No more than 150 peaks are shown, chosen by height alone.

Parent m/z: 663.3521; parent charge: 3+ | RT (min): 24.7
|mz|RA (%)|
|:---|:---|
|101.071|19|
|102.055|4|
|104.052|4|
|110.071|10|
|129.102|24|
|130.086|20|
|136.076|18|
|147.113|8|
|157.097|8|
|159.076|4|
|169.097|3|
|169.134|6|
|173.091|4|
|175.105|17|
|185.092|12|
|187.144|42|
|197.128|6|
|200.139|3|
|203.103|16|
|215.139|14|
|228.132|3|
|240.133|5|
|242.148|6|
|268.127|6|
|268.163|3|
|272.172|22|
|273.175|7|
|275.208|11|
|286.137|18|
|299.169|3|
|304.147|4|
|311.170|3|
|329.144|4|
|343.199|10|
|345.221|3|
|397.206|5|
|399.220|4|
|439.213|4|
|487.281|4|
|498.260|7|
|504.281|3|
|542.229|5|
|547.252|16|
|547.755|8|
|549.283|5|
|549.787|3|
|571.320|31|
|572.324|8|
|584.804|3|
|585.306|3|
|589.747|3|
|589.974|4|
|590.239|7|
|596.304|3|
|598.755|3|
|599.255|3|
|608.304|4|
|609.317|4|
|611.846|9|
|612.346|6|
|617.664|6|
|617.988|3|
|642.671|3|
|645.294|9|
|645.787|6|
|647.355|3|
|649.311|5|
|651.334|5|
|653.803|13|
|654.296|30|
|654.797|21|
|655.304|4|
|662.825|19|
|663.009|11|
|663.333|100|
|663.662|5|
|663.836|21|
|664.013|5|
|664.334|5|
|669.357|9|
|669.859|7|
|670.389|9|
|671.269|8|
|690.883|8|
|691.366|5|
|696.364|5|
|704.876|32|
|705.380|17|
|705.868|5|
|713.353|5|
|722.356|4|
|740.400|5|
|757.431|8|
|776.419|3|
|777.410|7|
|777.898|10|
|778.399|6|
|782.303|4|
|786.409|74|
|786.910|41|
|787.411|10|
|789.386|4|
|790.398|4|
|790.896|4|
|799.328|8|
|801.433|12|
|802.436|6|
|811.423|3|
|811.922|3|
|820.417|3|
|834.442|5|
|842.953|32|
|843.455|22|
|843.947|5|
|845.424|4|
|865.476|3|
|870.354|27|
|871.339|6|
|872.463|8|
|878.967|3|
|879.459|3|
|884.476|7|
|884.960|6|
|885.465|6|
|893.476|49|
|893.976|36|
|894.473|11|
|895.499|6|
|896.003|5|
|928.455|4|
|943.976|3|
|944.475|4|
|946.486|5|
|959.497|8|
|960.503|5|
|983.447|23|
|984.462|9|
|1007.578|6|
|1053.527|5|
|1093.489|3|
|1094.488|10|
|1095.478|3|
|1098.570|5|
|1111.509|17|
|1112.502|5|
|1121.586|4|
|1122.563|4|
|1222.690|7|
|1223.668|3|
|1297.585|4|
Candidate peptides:
  TTTLYACLNHINRPDKK 0.99
Modified residues: none; Calculated monoisotopic mass: 1987.0309 Da; Error: +1.8 ppm; Source protein: Type II secretion system protein E (Amuc_1586, B2ULL9); Position in protein: 309-325; Order not fixed by the main ion series: C7-N9, H10-I11, N12-D15
Marked peaks: 110.071: imm(H) | 129.102: y1-18 | 130.086: y1-17 | 136.076: imm(Y) | 147.113: y1 | 175.105: a2 | 185.092: b2-18 | 203.103: b2 | 275.208: y2 | 286.137: b3-18 | 304.147: b3 | 399.220: b4-18 | 651.334: b6 | 669.357: y11^2 | 669.859: y11^2 iso1 | 696.364: y12-17^2 | 704.876: y12^2 | 705.380: y12^2 iso1 | 740.400: y6-17 | 757.431: y6 | 777.410: y13-18^2 | 777.898: y13-17^2 | 778.399: y13-17^2 iso1 | 786.409: y13^2 | 786.910: y13^2 iso1 | 787.411: y13^2 iso2 | 834.442: y14-17^2 | 842.953: y14^2 | 843.455: y14^2 iso1 | 884.476: y15-18^2 | 884.960: y15-17^2 | 885.465: y15-17^2 iso1 | 893.476: y15^2 | 893.976: y15^2 iso1 | 894.473: y15^2 iso2 | 1007.578: y8

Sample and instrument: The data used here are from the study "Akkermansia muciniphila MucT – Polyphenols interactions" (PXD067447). organism=Akkermansia muciniphila ATCC BAA-835. Sample details: strain: MucT (ATCC BAA-835); material: cells; medium: basal medium; treatment: vehicle control; time: 12 h. Peptides were produced with trypsin as the protease. Instrument and fragmentation method: Orbitrap Exploris 480, HCD.